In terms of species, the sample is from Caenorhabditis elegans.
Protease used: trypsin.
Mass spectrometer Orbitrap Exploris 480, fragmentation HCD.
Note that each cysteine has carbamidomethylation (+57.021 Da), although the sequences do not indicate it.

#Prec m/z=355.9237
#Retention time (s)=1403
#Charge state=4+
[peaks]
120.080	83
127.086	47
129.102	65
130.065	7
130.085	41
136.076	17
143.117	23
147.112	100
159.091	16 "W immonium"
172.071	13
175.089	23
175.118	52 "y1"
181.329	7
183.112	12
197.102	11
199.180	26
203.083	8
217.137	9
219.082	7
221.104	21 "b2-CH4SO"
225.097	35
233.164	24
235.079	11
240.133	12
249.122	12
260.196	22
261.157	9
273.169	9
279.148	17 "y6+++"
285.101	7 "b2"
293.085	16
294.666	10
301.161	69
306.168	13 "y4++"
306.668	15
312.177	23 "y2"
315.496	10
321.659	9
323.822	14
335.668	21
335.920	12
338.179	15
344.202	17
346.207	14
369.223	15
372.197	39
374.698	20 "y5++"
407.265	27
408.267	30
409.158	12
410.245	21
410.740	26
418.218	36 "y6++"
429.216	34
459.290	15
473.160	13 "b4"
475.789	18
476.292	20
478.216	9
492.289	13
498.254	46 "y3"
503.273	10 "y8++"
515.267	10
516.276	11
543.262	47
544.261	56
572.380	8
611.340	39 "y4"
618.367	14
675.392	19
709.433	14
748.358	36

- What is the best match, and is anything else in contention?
  M[Oxidation]HMGISHLWHR
Estimated probability: 90%
Competing matches: MHM[Oxidation]GISHLWHR 10%
The doubt is over which residue is modified.

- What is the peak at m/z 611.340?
  The ion at m/z 611.340 is y4, corresponding to the last 4 residues (LWHR), charge 1+.